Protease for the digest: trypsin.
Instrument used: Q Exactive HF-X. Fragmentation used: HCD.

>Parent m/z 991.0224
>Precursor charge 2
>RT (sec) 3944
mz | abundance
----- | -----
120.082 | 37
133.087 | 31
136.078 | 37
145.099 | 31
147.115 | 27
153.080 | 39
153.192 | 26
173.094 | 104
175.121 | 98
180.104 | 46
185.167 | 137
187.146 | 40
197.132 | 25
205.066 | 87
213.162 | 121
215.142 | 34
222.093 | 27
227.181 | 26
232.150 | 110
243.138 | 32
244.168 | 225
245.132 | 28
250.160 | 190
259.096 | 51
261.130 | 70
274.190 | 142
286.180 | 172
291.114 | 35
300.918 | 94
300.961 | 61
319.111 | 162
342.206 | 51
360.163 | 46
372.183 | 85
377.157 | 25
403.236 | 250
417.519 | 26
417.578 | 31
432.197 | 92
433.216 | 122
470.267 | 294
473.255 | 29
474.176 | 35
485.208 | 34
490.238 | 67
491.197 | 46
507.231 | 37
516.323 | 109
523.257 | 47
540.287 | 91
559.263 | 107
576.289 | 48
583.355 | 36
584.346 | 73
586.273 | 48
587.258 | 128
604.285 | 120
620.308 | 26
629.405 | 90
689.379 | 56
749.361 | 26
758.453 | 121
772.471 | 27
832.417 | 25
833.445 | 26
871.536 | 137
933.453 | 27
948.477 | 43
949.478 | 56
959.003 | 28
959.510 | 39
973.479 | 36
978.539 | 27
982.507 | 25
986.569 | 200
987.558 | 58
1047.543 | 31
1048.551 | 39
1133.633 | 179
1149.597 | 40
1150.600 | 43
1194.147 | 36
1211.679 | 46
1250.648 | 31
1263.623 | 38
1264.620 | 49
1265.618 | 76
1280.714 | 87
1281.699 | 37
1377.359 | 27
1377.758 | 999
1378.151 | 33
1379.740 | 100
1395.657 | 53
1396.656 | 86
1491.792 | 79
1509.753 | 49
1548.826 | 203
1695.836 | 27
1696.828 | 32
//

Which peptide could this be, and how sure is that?
TAIM[+15.9949]GNPFFDIELIEVR
Confidence: near certain

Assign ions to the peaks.
120.082 [imm. F], 145.099 [a2], 173.094 [b2], 175.121 [y1], 205.066 [int(M[+15.9949]G)], 215.142 [int(IE-CO)], 243.138 [int(IE)], 245.132 [int(PF)], 261.130 [int(IM[+15.9949])], 274.190 [y2], 286.180 [b3], 319.111 [int(M[+15.9949]GN)], 403.236 [y3], 432.197 [int(IM[+15.9949]GN)], 433.216 [b4], 490.238 [b5], 507.231 [int(PFFD)], 516.323 [y4], 540.287 [b6-CH4SO], 576.289 [a6], 586.273 [b6-H2O], 587.258 [b6-NH3], 604.285 [b6], 629.405 [y5], 689.379 [y11(2+)], 749.361 [int(PFFDIE)], 758.453 [y6], 871.536 [y7], 982.507 [prec-NH3(2+)], 986.569 [y8], 1133.633 [y9], 1280.714 [y10], 1377.758 [y11], 1491.792 [y12], 1548.826 [y13], 1695.836 [y14], 1696.828 [y14 iso1]
Probably co-isolated: VIEELMDTVDSYIPEPK, 2+, precursor 989.50. Ions: 147.115 [y1], 213.162 [b2], 244.168 [y2], 342.206 [b3], 470.267 [y4], 583.355 [y5], 833.445 [y7], 948.477 [y8], 1047.543 [y9], 1263.623 [y11], 1395.657 [b12]